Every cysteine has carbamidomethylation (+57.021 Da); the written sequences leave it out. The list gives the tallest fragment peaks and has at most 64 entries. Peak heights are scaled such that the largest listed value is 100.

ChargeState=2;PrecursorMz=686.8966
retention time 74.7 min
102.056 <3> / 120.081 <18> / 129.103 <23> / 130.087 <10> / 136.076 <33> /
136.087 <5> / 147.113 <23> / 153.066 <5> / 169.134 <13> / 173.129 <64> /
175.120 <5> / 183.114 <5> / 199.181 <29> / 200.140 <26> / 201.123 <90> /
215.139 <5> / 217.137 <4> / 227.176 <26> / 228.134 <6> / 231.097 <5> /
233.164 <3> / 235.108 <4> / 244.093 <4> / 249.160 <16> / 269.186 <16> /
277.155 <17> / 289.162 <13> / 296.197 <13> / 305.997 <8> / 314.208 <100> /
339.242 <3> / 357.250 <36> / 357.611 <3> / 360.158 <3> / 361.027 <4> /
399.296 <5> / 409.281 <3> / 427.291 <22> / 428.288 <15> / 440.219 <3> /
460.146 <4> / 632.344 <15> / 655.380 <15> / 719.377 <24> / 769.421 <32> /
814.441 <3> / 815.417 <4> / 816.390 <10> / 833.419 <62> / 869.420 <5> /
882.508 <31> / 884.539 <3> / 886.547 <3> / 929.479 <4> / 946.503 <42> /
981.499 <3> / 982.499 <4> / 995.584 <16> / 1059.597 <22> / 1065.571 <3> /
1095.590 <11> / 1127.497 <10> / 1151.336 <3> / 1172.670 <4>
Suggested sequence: SLLLINSGM[Oxidation]APLK
Probability: 99%
Modifications: oxidation on M9
Calculated monoisotopic mass: 1371.7796 Da
Precursor error: -0.7 ppm
Matched intensity: 77%
Bonds covered: 9 of 12
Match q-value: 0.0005
Source protein: Alanine--tRNA ligase (alaS, Q18BE7)
Location: 37-49
Explained peaks:
| m/z | ion |
|---|---|
| 129.103 | y1-H2O |
| 130.087 | y1-NH3 |
| 147.113 | y1 |
| 173.129 | a2 |
| 183.114 | b2-H2O |
| 199.181 | LL-CO internal |
| 200.140 | IN-CO internal |
| 201.123 | b2 |
| 227.176 | LL internal |
| 228.134 | IN internal |
| 296.197 | b3-H2O |
| 314.208 | b3 |
| 339.242 | y3-H2O |
| 357.250 | y3 |
| 399.296 | a4 |
| 409.281 | b4-H2O |
| 427.291 | b4 |
| 428.288 | y4 |
| 632.344 | y6 |
| 655.380 | y7-CH4SO |
| 719.377 | y7 |
| 769.421 | y8-CH4SO |
| 816.390 | y8-NH3 |
| 833.419 | y8 |
| 882.508 | y9-CH4SO |
| 929.479 | y9-NH3 |
| 946.503 | y9 |
| 995.584 | y10-CH4SO |
| 1059.597 | y10 |
| 1095.590 | b11-H2O |
| 1172.670 | y11 |

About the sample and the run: The sample was sourced from Clostridioides difficile 630. Sample details: strain: 630; material: spores; extract: total spore proteins, urea 8 M. Proteolysis was carried out with trypsin. The instrument in this experiment was Q Exactive HF; ions were fragmented by HCD.